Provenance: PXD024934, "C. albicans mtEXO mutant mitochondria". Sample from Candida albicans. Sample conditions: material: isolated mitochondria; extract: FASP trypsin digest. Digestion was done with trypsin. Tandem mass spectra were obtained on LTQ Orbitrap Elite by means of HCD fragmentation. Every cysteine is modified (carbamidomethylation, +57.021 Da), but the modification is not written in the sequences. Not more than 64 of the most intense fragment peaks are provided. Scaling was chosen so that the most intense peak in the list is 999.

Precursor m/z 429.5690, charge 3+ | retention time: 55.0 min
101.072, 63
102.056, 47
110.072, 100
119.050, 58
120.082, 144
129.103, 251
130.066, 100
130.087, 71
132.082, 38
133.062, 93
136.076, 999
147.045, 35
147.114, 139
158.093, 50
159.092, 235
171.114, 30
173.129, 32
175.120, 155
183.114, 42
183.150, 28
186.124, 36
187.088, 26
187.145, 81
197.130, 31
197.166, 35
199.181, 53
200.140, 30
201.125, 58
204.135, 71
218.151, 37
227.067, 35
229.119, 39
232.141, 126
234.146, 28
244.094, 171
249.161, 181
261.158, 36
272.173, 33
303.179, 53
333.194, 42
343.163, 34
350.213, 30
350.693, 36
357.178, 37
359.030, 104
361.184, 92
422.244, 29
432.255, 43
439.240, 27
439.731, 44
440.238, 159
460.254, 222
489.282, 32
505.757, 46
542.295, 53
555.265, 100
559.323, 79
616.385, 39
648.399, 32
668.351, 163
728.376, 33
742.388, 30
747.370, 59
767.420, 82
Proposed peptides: {"KLANDWVVEGR": 0.98}
Error: +5.7 ppm
Matched intensity: 20%
Cleavages seen: 6 of 10
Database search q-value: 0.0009
Protein: MICOS complex subunit MIC60 (MIC60, Q5A044)
Organism: Candida albicans
Residues the ladder does not order: K1-D5
Peaks accounted for: immonium E = 102.056; y1-NH3 = 158.093; immonium W = 159.092; y1 = 175.120; y2 = 232.141; y3 = 361.184; y4 = 460.254; b5 = 542.295; y5 = 559.323; b6 = 728.376